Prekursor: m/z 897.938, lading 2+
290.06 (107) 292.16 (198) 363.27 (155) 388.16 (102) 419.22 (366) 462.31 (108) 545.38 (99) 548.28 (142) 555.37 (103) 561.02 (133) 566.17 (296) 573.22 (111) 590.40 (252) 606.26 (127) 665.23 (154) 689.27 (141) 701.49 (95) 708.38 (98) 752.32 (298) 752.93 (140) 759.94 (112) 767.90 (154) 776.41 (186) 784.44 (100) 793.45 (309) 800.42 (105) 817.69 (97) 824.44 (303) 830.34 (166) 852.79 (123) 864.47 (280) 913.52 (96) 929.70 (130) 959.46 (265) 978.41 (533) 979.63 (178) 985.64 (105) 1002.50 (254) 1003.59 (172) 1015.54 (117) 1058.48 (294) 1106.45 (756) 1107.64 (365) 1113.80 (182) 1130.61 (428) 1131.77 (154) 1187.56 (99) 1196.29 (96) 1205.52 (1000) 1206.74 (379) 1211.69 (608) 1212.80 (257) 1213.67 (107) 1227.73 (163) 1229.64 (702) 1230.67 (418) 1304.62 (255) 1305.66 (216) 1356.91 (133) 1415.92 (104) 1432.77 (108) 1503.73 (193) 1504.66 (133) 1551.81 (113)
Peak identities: y4 (566.17) | y5 +V (665.23) | y6 +K (793.45) | y7 +A (864.47) | y8 +N (978.41) | y9 +K (1106.45) | y10 +V (1205.52) | y11 +V (1304.62) | y12 +Q (1432.77) | y13 +A (1503.73) | y13²⁺ (752.32) | b2 +YQ (292.16) | b3 +A (363.27) | b5 +QV (590.40) | b6 +V (689.27) | b9 +KNA (1002.50) | b10 +K (1130.61) | b11 +V (1229.64) | b13²⁺ +C(cam)E (759.94) | b14²⁺ +E (824.44) | y3-H2O (388.16) | y10-H2O (1187.56) | b5-NH3 (573.22) | b7-NH3 (800.42) | b8-H2O (913.52) | b11-H2O (1211.69) | b9 isotope (1003.59) | y9 isotope (1107.64) | b10 isotope (1131.77) | b11-H2O isotope (1212.80) | b11 isotope (1230.67) | y11 isotope (1305.66) | y13 isotope (1504.66)
Proposed sequence: YQAQVVKNAKVC(cam)EEE (0.99)
Chemical formula: C76H123N21O27S; Matched intensity: 67%; Cleavages seen: 12 of 14; Observed mass: 1793.861 Da; Order not fixed by the main ion series: Y1-Q2, C12-E13

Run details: This sample is of Schizosaccharomyces pombe OY26 origin. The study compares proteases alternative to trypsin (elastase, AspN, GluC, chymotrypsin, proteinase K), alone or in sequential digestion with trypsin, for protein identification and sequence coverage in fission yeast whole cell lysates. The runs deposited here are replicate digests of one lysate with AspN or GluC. Digestion protease: Glu-C. Recorded with CID fragmentation (instrument: LTQ Orbitrap Elite). Expect fragment mass errors of up to 0.5 m/z.